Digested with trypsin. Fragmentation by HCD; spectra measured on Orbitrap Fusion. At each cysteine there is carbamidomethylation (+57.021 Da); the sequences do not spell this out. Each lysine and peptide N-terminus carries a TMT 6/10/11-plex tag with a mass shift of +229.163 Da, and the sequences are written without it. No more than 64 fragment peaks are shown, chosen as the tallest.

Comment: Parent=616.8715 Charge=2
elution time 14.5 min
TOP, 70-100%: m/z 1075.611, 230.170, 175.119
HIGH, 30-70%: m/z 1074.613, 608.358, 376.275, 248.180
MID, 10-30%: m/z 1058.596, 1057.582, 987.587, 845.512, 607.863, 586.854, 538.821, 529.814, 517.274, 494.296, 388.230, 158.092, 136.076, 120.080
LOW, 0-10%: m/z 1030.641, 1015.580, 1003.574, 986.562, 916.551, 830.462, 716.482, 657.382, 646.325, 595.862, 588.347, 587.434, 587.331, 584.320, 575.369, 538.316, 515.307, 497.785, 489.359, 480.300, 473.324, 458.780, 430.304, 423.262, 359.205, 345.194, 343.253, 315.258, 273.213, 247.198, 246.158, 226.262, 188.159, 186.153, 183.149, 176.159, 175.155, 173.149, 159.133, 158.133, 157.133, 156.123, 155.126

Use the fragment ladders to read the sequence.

The precursor at m/z 616.8715 with charge 2+ has a neutral mass of 1231.728 Da.

The y series is read from the C-terminus and starts from water plus a proton (19.018):
y1 175.119: +156.101 = R
y2 246.158: +71.039 = A
y4 388.230: +142.072 = tentatively A + A
y5 517.274: +129.044 = E
y6 646.325: +129.051 = E
Delta (MH+ - last y): 586.41 = K(+229.16) with the terminal +229.16

With a proton (1.007) as the starting point, the b ladder from the N-terminus reads:
b1 587.434: +586.427 = K(+229.16) with the terminal +229.16
b2 716.482: +129.048 = E
b3 845.512: +129.030 = E
b4 916.551: +71.039 = A
b5 987.587: +71.036 = A
The whole peptide (MH+ - H2O) lies 227.14 above the last b ion, matching a gap, perhaps A + R, or L/I + N, or Q + V

The peptide in the match is KEEAAAR, at 1231.729 Da by calculation.

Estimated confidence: 99%
Peak identities: 158.09: y(1)-NH3 | 175.12: y(1) | 230.17: whole tag | 246.16: y(2) | 388.23: y(4) | 458.78: b(4)++ | 494.30: b(5)++ | 517.27: y(5) | 529.81: b(6)++ | 587.43: b(1) | 607.86: prec-H2O++ | 608.36: prec-NH3++ | 646.33: y(6) | 716.48: b(2) | 845.51: b(3) | 916.55: b(4) | 987.59: b(5)